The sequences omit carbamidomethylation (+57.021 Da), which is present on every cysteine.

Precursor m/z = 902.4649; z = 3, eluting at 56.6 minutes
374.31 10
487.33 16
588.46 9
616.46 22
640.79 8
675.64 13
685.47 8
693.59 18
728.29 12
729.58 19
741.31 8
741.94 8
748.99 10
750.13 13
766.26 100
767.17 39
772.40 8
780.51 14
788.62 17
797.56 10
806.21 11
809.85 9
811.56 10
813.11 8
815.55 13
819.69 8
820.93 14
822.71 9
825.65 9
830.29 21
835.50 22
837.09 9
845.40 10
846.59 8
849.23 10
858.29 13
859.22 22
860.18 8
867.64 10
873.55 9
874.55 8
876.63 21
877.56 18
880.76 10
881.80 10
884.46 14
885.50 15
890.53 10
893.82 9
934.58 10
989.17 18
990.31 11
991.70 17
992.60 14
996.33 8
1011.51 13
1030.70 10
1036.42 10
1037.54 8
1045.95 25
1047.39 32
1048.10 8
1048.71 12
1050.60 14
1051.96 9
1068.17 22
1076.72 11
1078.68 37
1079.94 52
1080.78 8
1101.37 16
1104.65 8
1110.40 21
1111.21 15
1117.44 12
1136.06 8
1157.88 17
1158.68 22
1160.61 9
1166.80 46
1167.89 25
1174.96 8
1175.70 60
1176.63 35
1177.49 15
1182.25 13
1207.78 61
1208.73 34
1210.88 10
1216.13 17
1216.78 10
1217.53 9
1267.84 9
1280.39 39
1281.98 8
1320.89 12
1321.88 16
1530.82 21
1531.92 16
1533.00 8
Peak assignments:
374.31,y3
487.33,y4
588.46,b11++
616.46,y5
693.59,b13++
729.58,y6
750.13,b14++
766.26,y13++
830.29,y14++
858.29,b16++
876.63,y7
934.58,b9
989.17,b18++
991.70,y8
992.60,y8 isotope
1047.39,b10
1078.68,y9
1110.40,b20++
1166.80,b21++
1175.70,b11
1176.63,b11 isotope
1207.78,y10
1208.73,y10 isotope
1216.13,b22++
1280.39,b23++
1320.89,y11
1530.82,y13
1531.92,y13 isotope
Candidates, best first:
#1 VSDKMSNDGLQPLIESDFIEIVQK [confident]
Chemical formula: C118H193N29O41S | Calculated mass: 2704.3629 Da | Mass error: +3.7 ppm | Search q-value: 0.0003 | Taxon: Bacillus subtilis | Residues the ladder does not order: V1-G9, P12-L13

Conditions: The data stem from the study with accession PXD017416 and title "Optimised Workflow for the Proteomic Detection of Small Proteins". The sample originates from Bacillus subtilis subsp. subtilis str. 168. Sample details: strain: 168 trp+; material: cells (intracellular proteins); extract: Arg-C digest; method: LTQ Orbitrap Elite, CID. Ion dissociation was performed by CID. Fragment masses are of low resolution, good to about 0.5 m/z.